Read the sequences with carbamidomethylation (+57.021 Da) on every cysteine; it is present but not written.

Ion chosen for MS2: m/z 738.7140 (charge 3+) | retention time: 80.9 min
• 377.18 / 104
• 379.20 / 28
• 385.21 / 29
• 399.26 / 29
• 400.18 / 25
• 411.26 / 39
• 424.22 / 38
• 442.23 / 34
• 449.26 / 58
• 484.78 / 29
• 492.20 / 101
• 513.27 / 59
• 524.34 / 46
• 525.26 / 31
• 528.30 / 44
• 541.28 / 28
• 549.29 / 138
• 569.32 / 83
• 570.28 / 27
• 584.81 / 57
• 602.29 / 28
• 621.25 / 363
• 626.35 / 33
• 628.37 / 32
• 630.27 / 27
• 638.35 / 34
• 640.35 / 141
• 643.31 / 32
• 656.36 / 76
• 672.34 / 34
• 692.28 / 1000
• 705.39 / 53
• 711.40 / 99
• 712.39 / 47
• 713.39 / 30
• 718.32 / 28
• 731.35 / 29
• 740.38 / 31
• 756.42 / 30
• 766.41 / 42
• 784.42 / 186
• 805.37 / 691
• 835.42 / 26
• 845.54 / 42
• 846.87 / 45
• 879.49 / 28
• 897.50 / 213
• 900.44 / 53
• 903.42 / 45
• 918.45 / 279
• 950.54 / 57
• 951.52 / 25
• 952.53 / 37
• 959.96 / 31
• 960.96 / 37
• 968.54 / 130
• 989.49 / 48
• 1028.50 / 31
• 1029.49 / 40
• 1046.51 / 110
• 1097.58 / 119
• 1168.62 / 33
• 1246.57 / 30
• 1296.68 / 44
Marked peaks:
y3	377.18
int. LAEA	385.21
b4	399.26
int. AEAQ	400.18
int. QLAE	442.23
y4	492.20
b5	528.30
y5	621.25
a6	628.37
b6-H2O	638.35
b6	656.36
y6	692.28
a7	756.42
b7-H2O	766.41
b7	784.42
y7	805.37
b8-H2O	879.49
b8	897.50
y8-H2O	900.44
y8	918.45
b9-H2O	950.54
b9-NH3	951.52
b9	968.54
y9-H2O	1028.50
y9	1046.51
b10	1097.58
b11	1168.62
b12	1296.68
Shortlist:
- IATLEQQLAEAQLIAEDSDR (confidence 99%)
Mods: none; Elemental formula: C93H156N26O36; Calculated mass: 2213.1176 Da; Mass error: +1.2 ppm; Backbone bonds with an ion: 14 of 19; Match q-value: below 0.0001; Order not shown by the fragments: I1-L4, S18-R20

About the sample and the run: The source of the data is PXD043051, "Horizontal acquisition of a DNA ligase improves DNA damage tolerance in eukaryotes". Species: Adineta vaga. Sample conditions: material: whole animal soluble protein extract. Proteins were subjected to digestion with trypsin. The instrument in this experiment was timsTOF Pro.